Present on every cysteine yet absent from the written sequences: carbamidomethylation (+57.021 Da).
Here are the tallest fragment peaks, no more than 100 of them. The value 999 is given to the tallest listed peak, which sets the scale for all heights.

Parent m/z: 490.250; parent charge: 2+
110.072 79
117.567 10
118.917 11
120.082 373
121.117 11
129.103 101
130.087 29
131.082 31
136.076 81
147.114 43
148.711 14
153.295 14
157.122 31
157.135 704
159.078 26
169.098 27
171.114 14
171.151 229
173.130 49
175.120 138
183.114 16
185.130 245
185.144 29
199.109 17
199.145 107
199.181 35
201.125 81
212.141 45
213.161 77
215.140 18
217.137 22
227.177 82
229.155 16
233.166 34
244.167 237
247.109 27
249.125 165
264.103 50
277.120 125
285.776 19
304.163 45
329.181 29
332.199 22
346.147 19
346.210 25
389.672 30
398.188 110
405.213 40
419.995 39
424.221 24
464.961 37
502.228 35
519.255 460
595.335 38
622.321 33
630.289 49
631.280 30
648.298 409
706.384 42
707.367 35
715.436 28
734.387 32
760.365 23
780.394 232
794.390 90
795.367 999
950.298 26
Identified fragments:
m/z 175.120: y1
m/z 304.163: y2
m/z 405.213: y3
m/z 519.255: y4
m/z 648.298: y5
m/z 795.367: y6
m/z 398.188: y6 2+
m/z 185.130: b2
m/z 332.199: b3
m/z 502.228: y4-NH3
m/z 630.289: y5-H2O
m/z 389.672: y6-NH3 2+
m/z 157.135: a2
m/z 249.125: internal FQ[Deamidated]-CO
m/z 277.120: internal FQ[Deamidated]
m/z 120.082: imm(F)
Candidate peptides:
1. ALFQ[Deamidated]NTER (99%)
Mods: deamidation on Q4
Elemental formula: C42H66N12O15
Protein: Centromere/kinetochore protein zw10 homolog (ZW10, O43264)
Location: 763-770
Residues the ladder does not order: A1-L2

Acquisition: The sample was prepared from Homo sapiens. Protein cleavage by trypsin. Tandem mass spectra were obtained by HCD.